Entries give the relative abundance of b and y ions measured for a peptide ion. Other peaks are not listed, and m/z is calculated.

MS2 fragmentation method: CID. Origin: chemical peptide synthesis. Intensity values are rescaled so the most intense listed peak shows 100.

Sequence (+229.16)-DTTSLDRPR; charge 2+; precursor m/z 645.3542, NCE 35
272.172	18	y2
345.197	24	b1
372.212	2	y6^2
428.273	55	y3
446.245	3	b2
473.259	29	y8^2
509.772	9	b7^2
543.300	4	y4
547.292	5	b3
558.298	27	b8^2
634.325	4	b4
656.384	2	y5
743.416	2	y6
747.409	4	b5
844.464	12	y7
862.436	100	b6
945.511	20	y8
1018.537	9	b7
1115.589	6	b8

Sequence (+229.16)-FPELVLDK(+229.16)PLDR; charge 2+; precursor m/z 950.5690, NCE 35
377.239	17	b1
500.283	5	y4
603.334	8	b3
649.406	1	y9^2
700.931	2	b8^2
716.418	7	b4
762.453	17	y11^2
815.486	11	b5
857.541	100	y5
863.513	18	b11^2
928.570	9	b6
972.568	4	y6
1043.597	89	b7
1085.652	8	y7
1184.720	5	y8
1297.804	7	y9
1400.855	7	b8
1523.899	41	y11
1726.019	26	b11

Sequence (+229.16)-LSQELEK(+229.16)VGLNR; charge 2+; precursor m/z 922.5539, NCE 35
289.162	3	y2
343.254	32	b1
402.246	8	y3
430.286	17	b2
458.301	3	y6^2
459.267	35	y4
522.822	2	y7^2
558.345	62	b3
579.364	8	y8^2
643.890	36	b7^2
687.387	84	b4
693.424	32	b8^2
707.914	6	y10^2
721.935	30	b9^2
751.430	22	y11^2
778.477	29	b10^2
800.472	44	b5
835.498	100	b11^2
915.594	43	y6
929.514	46	b6
1044.636	30	y7
1157.720	79	y8
1286.772	60	b7
1385.840	36	b8
1414.822	14	y10
1442.862	11	b9
1501.854	73	y11
1555.946	10	b10
1669.989	41	b11

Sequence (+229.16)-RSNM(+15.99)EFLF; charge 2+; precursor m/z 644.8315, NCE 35
279.170	3	y2
367.694	2	b4^2
386.271	5	b1
426.239	2	y3
432.216	20	b5^2
505.750	64	b6^2
562.292	100	b7^2
587.346	3	b3
734.382	1	b4
816.360	1	y6
863.424	3	b5
1010.493	8	b6
1123.577	2	b7

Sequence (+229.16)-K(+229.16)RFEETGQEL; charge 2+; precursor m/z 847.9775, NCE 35
446.225	2	y4
547.272	1	y5
574.845	24	b5^2
587.428	8	b1
625.369	6	b6^2
653.880	9	b7^2
676.315	1	y6
717.909	48	b8^2
743.529	4	b2
782.430	100	b9^2
805.357	1	y7
890.598	1	b3
1019.640	6	b4
1108.527	4	y9
1148.683	4	b5
1249.730	1	b6
1306.752	2	b7

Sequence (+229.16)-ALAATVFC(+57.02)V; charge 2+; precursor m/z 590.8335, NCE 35
278.117	30	y2
414.291	2	b2
425.185	59	y3
485.328	3	b3
524.254	8	y4
556.366	8	b4
625.301	7	y5
657.413	13	b5
696.339	3	y6
756.482	100	b6
903.550	67	b7

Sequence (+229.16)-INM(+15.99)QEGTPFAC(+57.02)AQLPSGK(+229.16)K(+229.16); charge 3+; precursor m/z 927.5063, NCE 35
376.276	11	y1
487.824	33	y5^2
544.366	11	y6^2
608.395	6	y7^2
643.913	6	y8^2
723.929	11	y9^2
759.447	6	y10^2
790.555	6	y3
832.982	6	y11^2
861.434	22	b5
877.587	33	y4
881.508	33	y12^2
960.542	6	y14^2
974.640	100	y5
1019.503	44	b7
1087.724	17	y6
1089.093	6	y16^2
1203.121	11	b18^2
1215.782	6	y7
1219.632	11	y18^2
1263.624	11	b9
1334.661	11	b10
1806.872	6	b14

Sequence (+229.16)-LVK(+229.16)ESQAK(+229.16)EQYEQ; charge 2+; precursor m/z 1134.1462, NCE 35
343.254	1	b1
442.323	2	b2
786.508	17	b8^2
799.581	8	b3
851.029	31	b9^2
913.488	2	y11^2
915.059	38	b10^2
928.623	15	b4
963.023	8	y12^2
996.590	31	b11^2
1015.655	3	b5
1053.541	10	y6
1061.112	100	b12^2
1124.578	4	y7
1143.714	5	b6
1214.751	5	b7
1252.637	3	y8
1339.669	11	y9
1468.712	6	y10
1572.009	1	b8
1701.051	2	b9
1825.970	4	y11
1925.038	2	y12

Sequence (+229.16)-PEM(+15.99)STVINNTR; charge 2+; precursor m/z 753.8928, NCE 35
276.167	6	y2
390.210	8	y3
409.230	2	y7^2
452.746	4	y8^2
456.266	100	b2
504.252	23	y4
603.301	17	b3
617.337	33	y5
690.333	42	b4
716.405	21	y6
791.381	12	b5
817.453	29	y7
890.449	44	b6
904.485	46	y8
1003.533	44	b7
1051.520	44	y9
1117.576	21	b8
1180.563	6	y10
1231.619	8	b9
1332.667	17	b10